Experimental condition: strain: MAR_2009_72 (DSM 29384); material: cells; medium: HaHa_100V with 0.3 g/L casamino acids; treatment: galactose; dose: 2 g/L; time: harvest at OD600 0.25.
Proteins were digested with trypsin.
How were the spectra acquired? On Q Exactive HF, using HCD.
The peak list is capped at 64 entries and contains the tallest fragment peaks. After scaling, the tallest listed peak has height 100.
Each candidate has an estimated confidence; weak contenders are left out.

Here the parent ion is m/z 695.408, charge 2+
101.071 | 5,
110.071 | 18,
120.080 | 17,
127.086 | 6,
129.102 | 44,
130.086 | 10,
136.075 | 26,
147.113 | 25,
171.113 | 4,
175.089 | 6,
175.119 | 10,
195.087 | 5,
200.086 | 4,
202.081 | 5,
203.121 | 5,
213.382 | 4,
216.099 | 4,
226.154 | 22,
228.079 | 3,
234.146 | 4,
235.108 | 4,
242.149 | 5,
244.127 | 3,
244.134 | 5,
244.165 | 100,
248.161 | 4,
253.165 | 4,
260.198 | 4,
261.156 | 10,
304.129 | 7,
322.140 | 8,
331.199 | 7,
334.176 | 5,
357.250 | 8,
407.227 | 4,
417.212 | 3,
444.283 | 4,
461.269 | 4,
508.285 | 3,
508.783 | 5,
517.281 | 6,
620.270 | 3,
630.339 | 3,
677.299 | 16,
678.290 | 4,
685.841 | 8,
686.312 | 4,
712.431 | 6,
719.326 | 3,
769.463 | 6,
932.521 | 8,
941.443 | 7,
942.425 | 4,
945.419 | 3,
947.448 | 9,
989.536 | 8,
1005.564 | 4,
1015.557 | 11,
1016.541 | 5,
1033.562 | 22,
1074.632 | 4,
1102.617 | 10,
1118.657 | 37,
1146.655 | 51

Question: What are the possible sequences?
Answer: LREVTLGYTLPK (confidence 0.99)

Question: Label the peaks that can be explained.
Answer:
147.113  y1
244.165  y2
357.250  y3
712.431  b6
769.463  b7
932.521  b8
1033.562  b9
517.281  b9++
1146.655  b10
129.102  y1-H2O
130.086  y1-NH3
226.154  y2-H2O
1102.617  y10-H2O
253.165  b2-NH3
1015.557  b9-H2O
1016.541  b9-NH3
508.285  b9-H2O++
508.783  b9-NH3++
1118.657  a10
171.113  internal LG
304.129  internal GYT-H2O
322.140  internal GYT
334.176  internal LGY
136.075  immonium Y

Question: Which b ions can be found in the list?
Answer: b6, b7, b8, b9 and b10.

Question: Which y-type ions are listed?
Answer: y1, y2 and y3.

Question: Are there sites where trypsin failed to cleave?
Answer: After R2; 1 in total.